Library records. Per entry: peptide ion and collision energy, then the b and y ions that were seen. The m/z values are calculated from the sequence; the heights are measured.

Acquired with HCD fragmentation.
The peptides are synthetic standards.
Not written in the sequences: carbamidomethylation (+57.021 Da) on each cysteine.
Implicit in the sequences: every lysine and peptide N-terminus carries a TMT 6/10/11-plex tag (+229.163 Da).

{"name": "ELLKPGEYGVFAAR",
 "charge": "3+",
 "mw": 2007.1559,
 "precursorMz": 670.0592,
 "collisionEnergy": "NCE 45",
 "productMz": [159.100,175.119,246.156,317.193,359.213,464.262,471.823,472.297,520.349,548.860,563.330,585.381,613.381,620.352,694.913,712.398,723.424,768.940,772.958,783.415,912.457,917.529,942.639,969.479,1066.532,1388.819,1423.790],
 "int": [0.01,0.75,0.09,0.10,1.00,0.11,0.38,0.72,0.01,0.06,0.03,0.43,0.28,0.11,0.13,0.03,0.37,0.02,0.06,0.27,0.04,0.01,0.05,0.09,0.65,0.01,0.02],
 "assignment": ["y3²⁺","y1","y2","y3","b1","y4","b4²⁺","b2","b5²⁺","b6²⁺","y5","b3","b7²⁺","y6","b8²⁺","y11²⁺","b9²⁺","y12²⁺","b10²⁺","y7","y8","b13²⁺","b4","y9","y10","b8","y11"]}

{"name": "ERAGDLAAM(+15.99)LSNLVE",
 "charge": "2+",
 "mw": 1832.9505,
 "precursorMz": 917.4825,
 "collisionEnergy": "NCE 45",
 "productMz": [148.060,247.129,359.213,471.764,507.283,515.314,580.800,586.351,637.342,643.372,674.372,680.858,738.380,758.399,871.484,942.521,1013.558,1160.593],
 "int": [0.09,0.06,0.09,0.55,1.00,0.07,0.34,0.02,0.05,0.04,0.04,0.01,0.01,0.57,0.08,0.14,0.20,0.03],
 "assignment": ["y1","y2","b1","b7²⁺","b8²⁺","b2","b9²⁺","b3","b10²⁺","b4","y6","b11²⁺","y14²⁺","b5","b6","b7","b8","b9"]}

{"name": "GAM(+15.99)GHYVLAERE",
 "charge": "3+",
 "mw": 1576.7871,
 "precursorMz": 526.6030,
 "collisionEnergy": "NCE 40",
 "productMz": [148.060,287.192,350.176,358.229,431.708,433.204,481.242,504.241,505.264,508.762,537.272,562.286,617.325,699.345,716.394,862.408,879.457,1016.516,1073.537],
 "int": [0.10,0.08,0.51,0.35,0.13,0.08,0.06,0.42,0.33,0.03,0.01,0.52,1.00,0.16,1.00,0.04,0.71,0.03,0.04],
 "assignment": ["y1","b1","b5²⁺","b2","b6²⁺","y3","b7²⁺","y4","b3","y8²⁺","y9²⁺","b4","y5","b5","y6","b6","y7","y8","y9"]}